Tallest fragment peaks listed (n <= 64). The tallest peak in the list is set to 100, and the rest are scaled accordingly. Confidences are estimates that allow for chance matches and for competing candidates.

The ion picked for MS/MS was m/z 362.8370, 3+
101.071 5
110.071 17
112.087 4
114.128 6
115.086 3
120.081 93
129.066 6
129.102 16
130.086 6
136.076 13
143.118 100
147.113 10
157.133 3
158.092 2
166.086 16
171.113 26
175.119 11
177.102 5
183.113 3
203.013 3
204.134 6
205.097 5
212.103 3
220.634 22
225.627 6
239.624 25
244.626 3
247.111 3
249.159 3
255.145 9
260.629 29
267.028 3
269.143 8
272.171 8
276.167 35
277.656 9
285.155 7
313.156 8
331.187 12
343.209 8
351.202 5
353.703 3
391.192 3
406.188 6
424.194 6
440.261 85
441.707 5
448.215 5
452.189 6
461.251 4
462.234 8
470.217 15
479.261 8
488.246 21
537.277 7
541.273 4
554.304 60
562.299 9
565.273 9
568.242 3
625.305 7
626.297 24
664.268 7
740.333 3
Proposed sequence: FGAADHPDTR
Posterior probability: 99%
PTMs: none | Molecular formula: C46H67N15O16 | Monoisotopic mass: 1085.4890 Da | Mass error: +0.1 ppm | Matched intensity: 28% | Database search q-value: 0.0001 | Stretches of unproven order: none
Explained peaks:
101.071 5 ?
110.071 17 imm. H
112.087 4 imm. R-NH3
114.128 6 ?
115.086 3 ?
120.081 93 imm. F
129.066 6 ?
129.102 16 ?
130.086 6 ?
136.076 13 ?
143.118 100 ?
147.113 10 ?
157.133 3 ?
158.092 2 y1-NH3
166.086 16 ?
171.113 26 ?
175.119 11 y1
177.102 5 a2
183.113 3 ?
203.013 3 ?
204.134 6 ?
205.097 5 b2
212.103 3 ?
220.634 22 ?
225.627 6 ?
239.624 25 ?
244.626 3 y4^2+
247.111 3 ?
249.159 3 ?
255.145 9 ?
260.629 29 ?
267.028 3 ?
269.143 8 ?
272.171 8 ?
276.167 35 y2
277.656 9 ?
285.155 7 ?
313.156 8 y5^2+
331.187 12 ?
343.209 8 ?
351.202 5 ?
353.703 3 ?
391.192 3 y3
406.188 6 y7^2+
424.194 6 ?
440.261 85 ?
441.707 5 y8^2+
448.215 5 ?
452.189 6 ?
461.251 4 ?
462.234 8 ?
470.217 15 y9^2+
479.261 8 ?
488.246 21 y4
537.277 7 ?
541.273 4 ?
554.304 60 ?
562.299 9 ?
565.273 9 ?
568.242 3 ?
625.305 7 y5
626.297 24 ?
664.268 7 ?
740.333 3 y6

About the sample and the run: For digestion, trypsin was used. The instrument was Orbitrap Exploris 480, and the fragmentation method was HCD.